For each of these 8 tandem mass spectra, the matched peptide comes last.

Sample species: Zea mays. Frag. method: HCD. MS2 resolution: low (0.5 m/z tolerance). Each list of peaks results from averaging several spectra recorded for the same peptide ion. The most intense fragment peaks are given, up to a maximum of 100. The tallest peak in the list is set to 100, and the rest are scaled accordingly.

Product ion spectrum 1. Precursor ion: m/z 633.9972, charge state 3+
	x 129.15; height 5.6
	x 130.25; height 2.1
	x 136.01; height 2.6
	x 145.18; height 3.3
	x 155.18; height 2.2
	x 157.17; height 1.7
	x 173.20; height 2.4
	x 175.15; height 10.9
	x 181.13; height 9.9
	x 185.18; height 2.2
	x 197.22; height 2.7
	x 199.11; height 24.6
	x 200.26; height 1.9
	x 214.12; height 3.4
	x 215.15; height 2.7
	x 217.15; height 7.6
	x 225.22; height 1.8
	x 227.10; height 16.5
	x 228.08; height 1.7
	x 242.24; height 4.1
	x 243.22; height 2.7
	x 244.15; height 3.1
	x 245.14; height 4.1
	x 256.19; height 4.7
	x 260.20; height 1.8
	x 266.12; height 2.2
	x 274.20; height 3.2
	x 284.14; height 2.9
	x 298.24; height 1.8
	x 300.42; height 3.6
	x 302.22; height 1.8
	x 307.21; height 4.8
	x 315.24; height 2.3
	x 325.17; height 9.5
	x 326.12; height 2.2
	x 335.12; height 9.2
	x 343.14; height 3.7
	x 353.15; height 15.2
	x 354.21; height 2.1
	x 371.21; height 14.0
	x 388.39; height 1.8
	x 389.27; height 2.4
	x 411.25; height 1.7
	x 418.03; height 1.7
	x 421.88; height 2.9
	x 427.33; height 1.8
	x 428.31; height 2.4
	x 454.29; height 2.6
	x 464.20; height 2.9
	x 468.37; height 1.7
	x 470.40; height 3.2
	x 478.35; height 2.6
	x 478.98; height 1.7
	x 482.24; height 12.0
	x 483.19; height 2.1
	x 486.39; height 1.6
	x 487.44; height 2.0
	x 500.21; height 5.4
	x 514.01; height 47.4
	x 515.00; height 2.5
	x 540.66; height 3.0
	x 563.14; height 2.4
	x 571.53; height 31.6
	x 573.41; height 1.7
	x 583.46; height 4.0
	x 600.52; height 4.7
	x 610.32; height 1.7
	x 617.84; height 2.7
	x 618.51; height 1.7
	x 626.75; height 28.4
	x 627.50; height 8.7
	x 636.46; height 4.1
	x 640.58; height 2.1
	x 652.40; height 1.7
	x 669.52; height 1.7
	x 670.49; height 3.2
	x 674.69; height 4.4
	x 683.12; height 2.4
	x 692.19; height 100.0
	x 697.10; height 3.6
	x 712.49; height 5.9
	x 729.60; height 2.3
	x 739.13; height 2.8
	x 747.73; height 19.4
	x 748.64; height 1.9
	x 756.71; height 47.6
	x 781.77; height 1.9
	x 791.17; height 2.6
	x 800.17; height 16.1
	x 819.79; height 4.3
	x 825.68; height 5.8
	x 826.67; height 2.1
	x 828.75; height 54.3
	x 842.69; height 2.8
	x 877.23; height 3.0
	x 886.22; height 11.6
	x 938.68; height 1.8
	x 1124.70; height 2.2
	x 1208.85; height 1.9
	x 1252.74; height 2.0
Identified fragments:
m/z 175.15: y1
m/z 487.44: y4
m/z 600.52: y5
m/z 729.60: y6
m/z 842.69: y7
m/z 478.35: y8++
m/z 514.01: y9++
m/z 571.53: y10++
m/z 692.19: y12++
m/z 756.71: y13++
m/z 800.17: y14++
m/z 828.75: y15++
m/z 886.22: y16++
m/z 245.14: b2
m/z 389.27: b4
m/z 227.10: b2-H2O
m/z 284.14: b3-H2O
m/z 500.21: b5-H2O
m/z 217.15: a2
m/z 274.20: a3
m/z 371.21: b4-H2O or y3-NH3
m/z 626.75: y11-H2O++ or y11-NH3++
Possible identities:
* EDGSEIQDALLEIVGRR - secure
PTMs: none; Calculated mass: 1898.9698 Da; Residues whose order the peaks leave open: I6-Q7, V14-R16

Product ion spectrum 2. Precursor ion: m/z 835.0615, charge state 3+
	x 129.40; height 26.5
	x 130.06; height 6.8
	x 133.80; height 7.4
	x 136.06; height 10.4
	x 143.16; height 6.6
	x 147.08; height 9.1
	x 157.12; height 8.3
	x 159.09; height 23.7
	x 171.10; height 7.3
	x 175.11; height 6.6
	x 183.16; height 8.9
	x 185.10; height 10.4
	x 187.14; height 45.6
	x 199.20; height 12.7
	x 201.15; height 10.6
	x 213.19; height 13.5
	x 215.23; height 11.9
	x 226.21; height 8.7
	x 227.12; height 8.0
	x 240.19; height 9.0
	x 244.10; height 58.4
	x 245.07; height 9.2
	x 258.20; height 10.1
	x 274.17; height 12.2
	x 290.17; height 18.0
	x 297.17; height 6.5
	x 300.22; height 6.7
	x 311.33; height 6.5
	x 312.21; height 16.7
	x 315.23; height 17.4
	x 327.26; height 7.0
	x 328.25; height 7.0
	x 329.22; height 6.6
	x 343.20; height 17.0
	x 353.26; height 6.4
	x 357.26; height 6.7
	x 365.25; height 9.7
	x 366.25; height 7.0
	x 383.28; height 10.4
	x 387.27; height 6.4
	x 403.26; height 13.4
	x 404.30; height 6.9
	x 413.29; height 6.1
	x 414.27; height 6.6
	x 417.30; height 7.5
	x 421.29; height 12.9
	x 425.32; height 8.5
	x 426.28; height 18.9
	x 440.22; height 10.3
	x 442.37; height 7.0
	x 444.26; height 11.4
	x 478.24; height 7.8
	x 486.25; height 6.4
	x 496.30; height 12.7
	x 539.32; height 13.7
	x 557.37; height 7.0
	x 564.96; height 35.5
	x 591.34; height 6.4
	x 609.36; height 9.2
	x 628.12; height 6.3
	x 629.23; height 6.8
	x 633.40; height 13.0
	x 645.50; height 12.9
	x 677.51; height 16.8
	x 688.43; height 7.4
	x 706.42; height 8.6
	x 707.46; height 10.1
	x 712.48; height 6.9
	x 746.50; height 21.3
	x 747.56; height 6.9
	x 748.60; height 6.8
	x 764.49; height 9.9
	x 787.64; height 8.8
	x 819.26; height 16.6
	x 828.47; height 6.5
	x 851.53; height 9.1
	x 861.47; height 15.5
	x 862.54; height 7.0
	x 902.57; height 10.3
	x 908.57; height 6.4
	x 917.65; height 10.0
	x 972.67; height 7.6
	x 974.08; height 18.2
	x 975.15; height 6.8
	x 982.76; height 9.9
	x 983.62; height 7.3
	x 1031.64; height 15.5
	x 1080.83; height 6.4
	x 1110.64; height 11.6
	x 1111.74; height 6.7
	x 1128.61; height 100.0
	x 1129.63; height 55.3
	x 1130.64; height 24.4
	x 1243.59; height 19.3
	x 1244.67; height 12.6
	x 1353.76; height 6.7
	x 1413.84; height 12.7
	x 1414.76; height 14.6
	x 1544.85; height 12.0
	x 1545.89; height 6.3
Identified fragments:
m/z 147.08: y1
m/z 365.25: y3
m/z 183.16: y3++
m/z 496.30: y4
m/z 609.36: y5
m/z 746.50: y6
m/z 861.47: y7
m/z 1031.64: y9
m/z 1128.61: y10
m/z 564.96: y10++
m/z 1243.59: y11
m/z 1413.84: y13
m/z 707.46: y13++
m/z 1544.85: y14
m/z 917.65: y16++
m/z 974.08: y17++
m/z 187.14: b2
m/z 244.10: b3
m/z 343.20: b4
m/z 444.26: b5
m/z 557.37: b6
m/z 688.43: b13++
m/z 130.06: y1-NH3
m/z 478.24: y4-H2O
m/z 591.34: y5-H2O
m/z 1110.64: y10-H2O
m/z 908.57: y16-H2O++
m/z 226.21: b3-H2O
m/z 426.28: b5-H2O
m/z 539.32: b6-H2O
m/z 159.09: a2
m/z 315.23: a4
m/z 747.56: y6 isotope
m/z 862.54: y7 isotope
m/z 1111.74: y10-H2O isotope
m/z 1129.63: y10 isotope
m/z 1244.67: y11 isotope
m/z 1545.89: y14 isotope
Possible identities:
* DAGVTILC(cam)EMGLDPGIDHLMSMK - secure
PTMs: carbamidomethylation on C8; Calculated mass: 2502.1627 Da; Residues whose order the peaks leave open: D1-A2, C8-E9, G11-L12, G15-I16, S21-M22

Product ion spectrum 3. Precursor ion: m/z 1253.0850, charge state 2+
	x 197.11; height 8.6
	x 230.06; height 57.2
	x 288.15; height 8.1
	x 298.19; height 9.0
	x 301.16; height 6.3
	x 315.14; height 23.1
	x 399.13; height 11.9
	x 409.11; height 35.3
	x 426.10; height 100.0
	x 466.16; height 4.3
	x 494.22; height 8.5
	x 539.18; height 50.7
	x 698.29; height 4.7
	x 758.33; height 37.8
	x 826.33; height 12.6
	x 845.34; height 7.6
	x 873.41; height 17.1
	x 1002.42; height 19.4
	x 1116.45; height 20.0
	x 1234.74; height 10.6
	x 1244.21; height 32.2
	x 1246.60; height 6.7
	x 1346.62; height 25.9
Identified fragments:
m/z 758.33: y7
m/z 873.41: y8
m/z 1116.45: y11
m/z 1346.62: y13
m/z 230.06: b2
m/z 298.19: y3-NH3
m/z 426.10: b4-H2O
m/z 539.18: b5-H2O
m/z 826.33: b7-H2O
m/z 315.14: y3 or a3
m/z 1244.21: precursor-H2O++
Possible identities:
* DNLTLWTSDLTEDGADEGKEAPK - probable
PTMs: none; Calculated mass: 2504.1555 Da; Residues whose order the peaks leave open: D1-N2, L3-L10, T11-E12, D13-A15, E17-K23

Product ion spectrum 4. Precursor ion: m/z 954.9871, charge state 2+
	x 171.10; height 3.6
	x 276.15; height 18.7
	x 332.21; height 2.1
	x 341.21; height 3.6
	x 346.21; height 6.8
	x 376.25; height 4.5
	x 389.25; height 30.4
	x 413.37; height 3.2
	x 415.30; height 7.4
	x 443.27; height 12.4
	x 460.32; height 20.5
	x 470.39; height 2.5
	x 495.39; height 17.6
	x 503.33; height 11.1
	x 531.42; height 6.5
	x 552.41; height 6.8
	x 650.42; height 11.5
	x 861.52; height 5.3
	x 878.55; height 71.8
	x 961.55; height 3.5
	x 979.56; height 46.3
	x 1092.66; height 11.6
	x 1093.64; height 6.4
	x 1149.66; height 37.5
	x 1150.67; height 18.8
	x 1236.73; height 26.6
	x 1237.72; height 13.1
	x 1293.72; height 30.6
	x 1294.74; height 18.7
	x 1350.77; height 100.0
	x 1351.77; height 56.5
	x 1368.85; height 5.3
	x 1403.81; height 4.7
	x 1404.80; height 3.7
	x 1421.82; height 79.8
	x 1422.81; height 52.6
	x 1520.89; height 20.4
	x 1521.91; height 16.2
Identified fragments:
m/z 276.15: y2
m/z 503.33: y4
m/z 650.42: y5
m/z 878.55: y7
m/z 979.56: y8
m/z 1092.66: y9
m/z 1149.66: y10
m/z 1236.73: y11
m/z 1293.72: y12
m/z 1350.77: y13
m/z 1421.82: y14
m/z 1520.89: y15
m/z 389.25: b4
m/z 861.52: y7-NH3
m/z 961.55: y8-H2O
m/z 1403.81: y14-H2O
m/z 470.39: b5-H2O
m/z 460.32: a5
m/z 531.42: a6
m/z 1093.64: y9 isotope
m/z 1150.67: y10 isotope
m/z 1237.72: y11 isotope
m/z 1294.74: y12 isotope
m/z 1351.77: y13 isotope
m/z 1422.81: y14 isotope
m/z 1521.91: y15 isotope
Possible identities:
* ALGM(ox)VAGGSGITPMFQVTR - secure
PTMs: oxidation on M4; Calculated mass: 1907.9597 Da; Residues whose order the peaks leave open: A1-M4, P13-M14, Q16-V17, T18-R19

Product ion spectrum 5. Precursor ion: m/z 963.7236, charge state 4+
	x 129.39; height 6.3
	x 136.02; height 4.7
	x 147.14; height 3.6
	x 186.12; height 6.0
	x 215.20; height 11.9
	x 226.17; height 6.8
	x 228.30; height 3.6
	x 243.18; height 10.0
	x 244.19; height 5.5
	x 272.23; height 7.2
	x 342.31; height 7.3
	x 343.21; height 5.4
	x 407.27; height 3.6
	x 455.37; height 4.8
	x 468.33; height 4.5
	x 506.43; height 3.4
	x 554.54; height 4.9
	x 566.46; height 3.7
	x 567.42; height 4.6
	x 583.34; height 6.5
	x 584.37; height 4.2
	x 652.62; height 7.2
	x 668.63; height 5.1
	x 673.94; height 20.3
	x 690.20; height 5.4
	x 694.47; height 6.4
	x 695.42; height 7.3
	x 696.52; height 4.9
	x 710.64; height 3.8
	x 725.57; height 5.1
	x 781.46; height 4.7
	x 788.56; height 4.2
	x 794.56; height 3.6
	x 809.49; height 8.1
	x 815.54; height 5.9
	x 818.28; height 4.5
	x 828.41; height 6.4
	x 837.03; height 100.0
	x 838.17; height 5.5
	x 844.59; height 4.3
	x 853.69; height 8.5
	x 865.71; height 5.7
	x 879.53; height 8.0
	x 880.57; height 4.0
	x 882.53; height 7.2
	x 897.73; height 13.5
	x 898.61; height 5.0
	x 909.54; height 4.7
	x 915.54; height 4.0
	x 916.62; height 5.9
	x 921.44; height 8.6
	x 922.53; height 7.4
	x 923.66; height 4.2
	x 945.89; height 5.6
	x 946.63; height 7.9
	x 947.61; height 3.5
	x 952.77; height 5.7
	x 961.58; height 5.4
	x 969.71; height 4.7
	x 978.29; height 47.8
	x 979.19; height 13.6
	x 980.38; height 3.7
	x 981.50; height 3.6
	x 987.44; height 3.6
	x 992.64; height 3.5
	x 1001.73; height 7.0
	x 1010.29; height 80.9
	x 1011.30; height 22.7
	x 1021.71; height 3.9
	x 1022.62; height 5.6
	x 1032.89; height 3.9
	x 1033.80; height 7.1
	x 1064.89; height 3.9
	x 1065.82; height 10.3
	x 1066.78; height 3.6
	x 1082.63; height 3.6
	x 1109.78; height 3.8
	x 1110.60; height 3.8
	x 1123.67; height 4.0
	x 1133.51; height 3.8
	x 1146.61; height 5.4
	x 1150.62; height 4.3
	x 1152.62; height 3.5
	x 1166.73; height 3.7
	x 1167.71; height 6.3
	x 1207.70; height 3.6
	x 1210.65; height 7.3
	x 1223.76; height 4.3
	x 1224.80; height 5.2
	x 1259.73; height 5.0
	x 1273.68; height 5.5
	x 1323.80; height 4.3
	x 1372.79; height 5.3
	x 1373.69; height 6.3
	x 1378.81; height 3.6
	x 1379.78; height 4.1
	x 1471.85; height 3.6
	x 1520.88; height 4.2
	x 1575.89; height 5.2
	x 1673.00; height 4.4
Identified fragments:
m/z 272.23: y2
m/z 694.47: y5
m/z 879.53: y7
m/z 1123.67: y9
m/z 1210.65: y10
m/z 1323.80: y11
m/z 897.73: y16++
m/z 961.58: y17++
m/z 1010.29: y18++
m/z 673.94: y18+++
m/z 1109.78: y20++
m/z 1166.73: y21++
m/z 243.18: b2
m/z 342.31: b3
m/z 1150.62: b10
m/z 1378.81: b12
m/z 1520.88: b14
m/z 853.69: b16++
m/z 215.20: a2
Possible identities:
* EIVQDVTLHDLDAANAQPQGGQDILSLMGQM(ox)M(ox)KPR - probable
PTMs: oxidation on M31 and oxidation on M32; Calculated mass: 3850.8652 Da; Residues whose order the peaks leave open: E1-I2, Q4-D10, L11-D12, G20-I24, L27-M28, G29-Q30, M31-K33, P34-R35

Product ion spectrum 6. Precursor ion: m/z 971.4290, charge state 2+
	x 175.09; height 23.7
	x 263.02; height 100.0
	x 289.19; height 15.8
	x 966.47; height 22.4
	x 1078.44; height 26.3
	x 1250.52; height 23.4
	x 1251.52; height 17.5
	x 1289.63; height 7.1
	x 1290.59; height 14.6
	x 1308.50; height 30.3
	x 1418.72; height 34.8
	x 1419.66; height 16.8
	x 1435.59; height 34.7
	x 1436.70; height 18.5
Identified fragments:
m/z 175.09: y1
m/z 289.19: y3
m/z 1078.44: y10
m/z 1250.52: y12
m/z 1435.59: y14
m/z 263.02: b2
m/z 1289.63: y13-H2O
m/z 1290.59: y13-NH3
m/z 1251.52: y12 isotope
m/z 1436.70: y14 isotope
Possible identities:
* DFMIQGGDFQQNNGTGGR - probable
PTMs: none; Calculated mass: 1940.8435 Da; Residues whose order the peaks leave open: D1-F2, M3-I4, Q5-G6, G7-D8, F9-T15

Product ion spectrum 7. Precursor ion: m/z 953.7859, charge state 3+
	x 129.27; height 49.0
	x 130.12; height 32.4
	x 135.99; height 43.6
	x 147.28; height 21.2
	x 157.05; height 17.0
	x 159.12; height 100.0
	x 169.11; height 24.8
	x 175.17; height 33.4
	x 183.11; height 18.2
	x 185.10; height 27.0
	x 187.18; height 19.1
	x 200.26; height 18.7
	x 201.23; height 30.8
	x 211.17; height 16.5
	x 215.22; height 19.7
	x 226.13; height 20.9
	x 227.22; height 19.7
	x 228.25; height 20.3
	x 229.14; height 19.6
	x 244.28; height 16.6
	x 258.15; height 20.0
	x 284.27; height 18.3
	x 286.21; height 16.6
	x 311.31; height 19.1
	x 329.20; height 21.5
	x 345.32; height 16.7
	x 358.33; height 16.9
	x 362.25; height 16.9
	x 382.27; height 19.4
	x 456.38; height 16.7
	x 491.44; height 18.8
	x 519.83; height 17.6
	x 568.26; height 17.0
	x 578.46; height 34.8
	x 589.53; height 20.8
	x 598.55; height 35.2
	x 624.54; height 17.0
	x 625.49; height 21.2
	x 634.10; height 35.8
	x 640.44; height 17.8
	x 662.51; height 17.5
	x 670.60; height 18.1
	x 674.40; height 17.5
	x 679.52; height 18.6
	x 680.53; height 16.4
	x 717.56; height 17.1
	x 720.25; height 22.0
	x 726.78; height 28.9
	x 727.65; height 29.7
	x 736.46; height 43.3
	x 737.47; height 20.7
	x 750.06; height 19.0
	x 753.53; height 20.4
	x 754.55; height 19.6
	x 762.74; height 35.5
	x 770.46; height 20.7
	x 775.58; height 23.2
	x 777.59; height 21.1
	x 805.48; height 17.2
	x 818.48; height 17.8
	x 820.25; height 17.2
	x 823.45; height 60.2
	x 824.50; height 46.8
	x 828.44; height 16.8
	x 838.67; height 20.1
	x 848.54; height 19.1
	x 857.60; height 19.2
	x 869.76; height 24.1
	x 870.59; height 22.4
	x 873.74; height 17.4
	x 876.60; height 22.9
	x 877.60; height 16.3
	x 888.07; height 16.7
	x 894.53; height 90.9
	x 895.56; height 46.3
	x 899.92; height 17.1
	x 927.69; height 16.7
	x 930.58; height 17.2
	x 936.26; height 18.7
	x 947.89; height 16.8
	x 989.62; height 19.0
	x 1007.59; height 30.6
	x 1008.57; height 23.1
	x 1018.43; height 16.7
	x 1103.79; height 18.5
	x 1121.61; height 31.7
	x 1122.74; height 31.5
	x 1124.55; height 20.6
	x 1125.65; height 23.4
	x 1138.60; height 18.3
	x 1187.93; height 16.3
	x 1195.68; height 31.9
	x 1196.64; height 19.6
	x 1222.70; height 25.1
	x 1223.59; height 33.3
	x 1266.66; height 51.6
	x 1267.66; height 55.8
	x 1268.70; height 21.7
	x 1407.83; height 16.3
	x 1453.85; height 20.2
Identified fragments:
m/z 147.28: y1
m/z 362.25: y3
m/z 491.44: y4
m/z 578.46: y5
m/z 679.52: y6
m/z 736.46: y7
m/z 823.45: y8
m/z 894.53: y9
m/z 1007.59: y10
m/z 1223.59: y12
m/z 1407.83: y14
m/z 382.27: b3
m/z 848.54: b7
m/z 1124.55: b9
m/z 1195.68: b10
m/z 598.55: b10++
m/z 1266.66: b11
m/z 634.10: b11++
m/z 762.74: b13++
m/z 869.76: b15++
m/z 129.27: y1-H2O
m/z 345.32: y3-NH3
m/z 805.48: y8-H2O
m/z 989.62: y10-H2O
m/z 753.53: b13-H2O++
m/z 947.89: precursor-H2O+++
m/z 159.12: imm. W
m/z 737.47: y7 isotope
m/z 895.56: y9 isotope
m/z 1008.57: y10 isotope
m/z 1196.64: b10 isotope
Possible identities:
* EDHPQLQFEAAWALTN(deam)IASGTSENTK - probable
* EDHPQLQ(deam)FEAAWALTNIASGTSENTK - outside chance
PTMs: deamidation on N16; Calculated mass: 2858.3359 Da; Residues whose order the peaks leave open: E1-H3, P4-Q7, F8-E9, N24-T25

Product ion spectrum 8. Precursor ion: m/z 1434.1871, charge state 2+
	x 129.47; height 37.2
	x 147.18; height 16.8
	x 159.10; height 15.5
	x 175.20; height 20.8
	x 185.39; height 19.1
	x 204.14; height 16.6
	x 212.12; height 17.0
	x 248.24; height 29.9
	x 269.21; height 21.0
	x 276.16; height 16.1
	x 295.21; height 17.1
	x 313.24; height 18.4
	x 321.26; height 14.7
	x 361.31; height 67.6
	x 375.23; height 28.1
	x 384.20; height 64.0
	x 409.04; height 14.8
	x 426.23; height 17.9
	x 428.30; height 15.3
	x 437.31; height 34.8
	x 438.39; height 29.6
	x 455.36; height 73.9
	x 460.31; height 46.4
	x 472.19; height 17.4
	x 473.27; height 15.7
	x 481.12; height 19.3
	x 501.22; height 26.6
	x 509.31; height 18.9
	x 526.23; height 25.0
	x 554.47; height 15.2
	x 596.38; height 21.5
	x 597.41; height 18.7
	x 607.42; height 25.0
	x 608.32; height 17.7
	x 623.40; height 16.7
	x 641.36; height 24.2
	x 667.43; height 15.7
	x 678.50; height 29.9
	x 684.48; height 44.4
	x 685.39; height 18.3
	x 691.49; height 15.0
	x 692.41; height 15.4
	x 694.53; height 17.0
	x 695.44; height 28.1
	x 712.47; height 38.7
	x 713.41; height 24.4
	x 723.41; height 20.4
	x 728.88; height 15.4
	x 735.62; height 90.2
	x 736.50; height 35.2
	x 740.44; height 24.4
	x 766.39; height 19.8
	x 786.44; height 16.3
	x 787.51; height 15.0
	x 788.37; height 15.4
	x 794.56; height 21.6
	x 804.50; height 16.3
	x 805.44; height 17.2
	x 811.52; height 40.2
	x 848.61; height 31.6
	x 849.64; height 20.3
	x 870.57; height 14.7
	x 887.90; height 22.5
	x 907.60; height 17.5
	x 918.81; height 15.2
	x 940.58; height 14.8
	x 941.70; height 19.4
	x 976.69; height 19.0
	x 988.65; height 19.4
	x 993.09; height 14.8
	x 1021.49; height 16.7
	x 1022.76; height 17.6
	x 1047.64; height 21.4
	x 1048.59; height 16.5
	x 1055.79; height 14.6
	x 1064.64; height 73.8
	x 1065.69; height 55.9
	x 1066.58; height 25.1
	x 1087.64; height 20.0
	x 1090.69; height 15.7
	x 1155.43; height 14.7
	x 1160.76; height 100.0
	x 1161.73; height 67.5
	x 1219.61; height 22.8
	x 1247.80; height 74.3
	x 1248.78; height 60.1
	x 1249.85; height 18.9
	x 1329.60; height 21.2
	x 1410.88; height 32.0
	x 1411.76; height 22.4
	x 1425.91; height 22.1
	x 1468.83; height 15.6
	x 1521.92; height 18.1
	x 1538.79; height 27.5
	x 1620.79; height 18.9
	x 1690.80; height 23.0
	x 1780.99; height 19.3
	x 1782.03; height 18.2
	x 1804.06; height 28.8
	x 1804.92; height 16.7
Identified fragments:
m/z 147.18: y1
m/z 248.24: y2
m/z 361.31: y3
m/z 460.31: y4
m/z 607.42: y5
m/z 678.50: y6
m/z 735.62: y7
m/z 848.61: y8
m/z 976.69: y9
m/z 1160.76: y11
m/z 1247.80: y12
m/z 1410.88: y13
m/z 1538.79: y14
m/z 1780.99: y17
m/z 455.36: b5
m/z 526.23: b6
m/z 712.47: b7
m/z 811.52: b8
m/z 940.58: b9
m/z 1087.64: b10
m/z 1329.60: b13
m/z 1620.79: b15
m/z 1521.92: y14-NH3
m/z 437.31: b5-H2O
m/z 509.31: b6-NH3
m/z 695.44: b7-NH3
m/z 1690.80: b16-NH3
m/z 684.48: a7
m/z 159.10: imm. W
m/z 736.50: y7 isotope
m/z 849.64: y8 isotope
m/z 1161.73: y11 isotope
m/z 1248.78: y12 isotope
m/z 1411.76: y13 isotope
m/z 1782.03: y17 isotope
Possible identities:
* APNGDAWVEM(ox)GGQQYSPSQIGAFVLTK - secure
PTMs: oxidation on M10; Calculated mass: 2866.3596 Da; Residues whose order the peaks leave open: A1-D5, G11-Q13, P17-S18